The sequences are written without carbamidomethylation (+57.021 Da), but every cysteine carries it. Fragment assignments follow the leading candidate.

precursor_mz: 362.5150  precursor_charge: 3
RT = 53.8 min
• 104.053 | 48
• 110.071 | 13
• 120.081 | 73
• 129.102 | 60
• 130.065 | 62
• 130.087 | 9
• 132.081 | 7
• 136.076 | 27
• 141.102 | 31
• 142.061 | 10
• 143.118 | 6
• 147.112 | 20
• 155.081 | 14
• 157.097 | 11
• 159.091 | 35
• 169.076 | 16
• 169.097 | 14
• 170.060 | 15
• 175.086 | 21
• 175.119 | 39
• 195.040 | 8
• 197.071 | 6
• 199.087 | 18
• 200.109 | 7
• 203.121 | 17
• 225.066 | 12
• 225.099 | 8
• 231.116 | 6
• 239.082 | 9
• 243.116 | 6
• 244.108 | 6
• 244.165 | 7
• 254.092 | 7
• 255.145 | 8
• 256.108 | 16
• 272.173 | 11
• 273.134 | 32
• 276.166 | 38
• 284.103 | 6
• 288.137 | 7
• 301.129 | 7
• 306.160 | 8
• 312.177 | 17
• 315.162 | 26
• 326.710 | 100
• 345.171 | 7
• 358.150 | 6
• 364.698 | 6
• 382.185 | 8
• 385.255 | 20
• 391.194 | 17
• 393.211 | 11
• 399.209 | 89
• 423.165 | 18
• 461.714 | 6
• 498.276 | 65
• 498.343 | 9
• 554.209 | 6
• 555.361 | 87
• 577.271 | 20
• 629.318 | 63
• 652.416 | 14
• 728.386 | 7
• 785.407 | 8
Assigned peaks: {"y1": 175.119, "y2": 312.177, "y3": 399.209, "y3++": 200.109, "y4": 498.276, "y5": 629.318, "y5++": 315.162, "y6": 728.386, "y6++": 364.698, "y7": 785.407, "y7++": 393.211, "b2": 301.129, "b3": 358.150, "y3-NH3": 382.185, "y5-H2O++": 306.160, "b2-NH3": 284.103, "a2": 273.134, "GVM internal": 288.137, "imm. M": 104.053, "imm. H": 110.071, "imm. W": 159.091}
Plausible peptides: {"NWGVMVSHR": "very high, 99%"}
Mods: none
Calculated mass: 1084.5236 Da
Precursor error: -0.4 ppm
Intensity explained: 37%
Bond coverage: 7 of 8
Precursor neutral mass: 1084.523 Da
Cleavage: one end was not made by the enzyme

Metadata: The protease here was trypsin. Method used for fragmentation: HCD.